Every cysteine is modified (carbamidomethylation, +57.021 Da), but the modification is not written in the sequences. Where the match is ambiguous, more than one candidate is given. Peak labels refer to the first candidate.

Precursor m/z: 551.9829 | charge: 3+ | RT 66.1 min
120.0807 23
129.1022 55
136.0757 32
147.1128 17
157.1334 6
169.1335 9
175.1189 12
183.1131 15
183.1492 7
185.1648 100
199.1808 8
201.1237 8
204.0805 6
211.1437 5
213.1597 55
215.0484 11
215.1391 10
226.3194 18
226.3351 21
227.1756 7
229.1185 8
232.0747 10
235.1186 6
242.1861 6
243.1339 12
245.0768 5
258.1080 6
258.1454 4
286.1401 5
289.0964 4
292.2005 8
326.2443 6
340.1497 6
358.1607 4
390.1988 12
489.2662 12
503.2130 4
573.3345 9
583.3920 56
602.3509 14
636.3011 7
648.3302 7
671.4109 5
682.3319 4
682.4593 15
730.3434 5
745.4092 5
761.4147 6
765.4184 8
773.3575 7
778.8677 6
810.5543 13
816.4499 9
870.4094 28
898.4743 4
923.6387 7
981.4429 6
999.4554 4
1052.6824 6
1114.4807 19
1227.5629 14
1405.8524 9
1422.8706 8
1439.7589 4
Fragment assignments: y1 175.1189 | a2 204.0805 | b2 232.0747 | y5++ 292.2005 | y5 583.3920 | y6 682.4593 | y7 810.5543 | y8 923.6387 | y9 1052.6824 | y12-NH3 1405.8524 | y12 1422.8706
First choice: ACQELELKVPLVVR - almost certain
PTMs: only the fixed ones
Formula: C73H128N20O21S
Calculated monoisotopic mass: 1652.9284 Da
Precursor error: -0.9 ppm
Intensity explained: 18%
Backbone bonds with an ion: 7 of 13
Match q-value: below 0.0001
Stretches of unproven order: A1-C2, Q3-L5, P10-V13
Likely co-fragmented peptide: LVLEVAQHLGESTVR, 3+, precursor 550.98. Ions: b2 213.1597 | b3 326.2443 | y6 648.3302 | y7 761.4147 | y8 898.4743

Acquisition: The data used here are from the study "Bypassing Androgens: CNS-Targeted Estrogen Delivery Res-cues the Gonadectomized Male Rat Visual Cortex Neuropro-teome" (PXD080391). This one is from Rattus norvegicus. Conditions of this sample: strain: Brown Norway; material: visual cortex; treatment: orchiectomy. Proteins were subjected to digestion with trypsin. Instrument for these spectra: Orbitrap Exploris 480.